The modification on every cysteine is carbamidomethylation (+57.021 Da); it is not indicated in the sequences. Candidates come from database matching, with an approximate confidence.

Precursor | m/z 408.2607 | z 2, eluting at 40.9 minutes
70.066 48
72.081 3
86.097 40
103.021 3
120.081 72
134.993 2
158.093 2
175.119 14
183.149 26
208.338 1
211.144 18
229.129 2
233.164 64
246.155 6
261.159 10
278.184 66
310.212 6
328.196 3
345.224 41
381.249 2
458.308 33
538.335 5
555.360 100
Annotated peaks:
m/z 70.07: imm(P)
m/z 72.08: imm(V)
m/z 86.10: imm(L/I)
m/z 120.08: imm(F)
m/z 158.09: y1-NH3
m/z 175.12: y1
m/z 183.15: LP-CO internal
m/z 211.14: LP internal
m/z 229.13: y2-NH3
m/z 233.16: a2
m/z 246.16: y2
m/z 261.16: b2
m/z 278.18: y5^2
m/z 310.21: PLV internal
m/z 328.20: y3-NH3
m/z 345.22: y3
m/z 381.25: PLVA internal
m/z 458.31: y4
m/z 538.34: y5-NH3
m/z 555.36: y5
Sequence: FLPLVAR - 99%
Monoisotopic mass: 814.5065 Da | Matched intensity: 99% | Bonds covered: 5 of 6 | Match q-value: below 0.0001 | Order taken from the database: F1-L2

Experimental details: Sample source (organism): Amycolatopsis mediterranei S699. Cleaved with trypsin. What were the spectra measured on? Q Exactive.